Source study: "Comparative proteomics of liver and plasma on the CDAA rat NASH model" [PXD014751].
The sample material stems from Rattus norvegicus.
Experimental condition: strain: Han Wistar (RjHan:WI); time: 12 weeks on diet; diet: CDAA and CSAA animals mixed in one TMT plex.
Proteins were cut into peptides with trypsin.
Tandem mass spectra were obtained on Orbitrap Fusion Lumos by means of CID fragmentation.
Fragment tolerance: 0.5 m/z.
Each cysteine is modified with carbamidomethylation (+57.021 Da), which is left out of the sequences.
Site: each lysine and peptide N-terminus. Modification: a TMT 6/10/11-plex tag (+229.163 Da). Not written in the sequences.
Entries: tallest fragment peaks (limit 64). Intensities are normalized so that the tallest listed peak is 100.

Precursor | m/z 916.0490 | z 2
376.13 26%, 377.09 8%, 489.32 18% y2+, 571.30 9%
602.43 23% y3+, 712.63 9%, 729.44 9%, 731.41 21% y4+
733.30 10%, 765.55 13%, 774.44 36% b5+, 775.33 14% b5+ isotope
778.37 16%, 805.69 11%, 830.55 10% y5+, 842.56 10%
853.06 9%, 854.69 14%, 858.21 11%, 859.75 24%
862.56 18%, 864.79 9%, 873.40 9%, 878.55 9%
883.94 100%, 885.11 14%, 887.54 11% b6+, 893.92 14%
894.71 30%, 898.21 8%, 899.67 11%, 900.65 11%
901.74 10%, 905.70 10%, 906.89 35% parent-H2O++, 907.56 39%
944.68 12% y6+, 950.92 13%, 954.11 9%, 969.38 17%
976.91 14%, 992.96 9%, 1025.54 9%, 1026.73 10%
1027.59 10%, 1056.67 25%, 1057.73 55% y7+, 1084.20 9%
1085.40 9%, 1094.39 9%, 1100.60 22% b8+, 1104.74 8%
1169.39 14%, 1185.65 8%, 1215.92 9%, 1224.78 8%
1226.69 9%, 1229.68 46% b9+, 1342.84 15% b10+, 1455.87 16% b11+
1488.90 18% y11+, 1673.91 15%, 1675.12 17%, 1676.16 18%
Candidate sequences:
1. LSETNLNVELLK, firm, 99%
PTMs: only the fixed ones; Source protein: N-terminal kinase-like protein (Scyl1, Q5M9F8); Residues: 419-430; Measured neutral mass: 1830.083 Da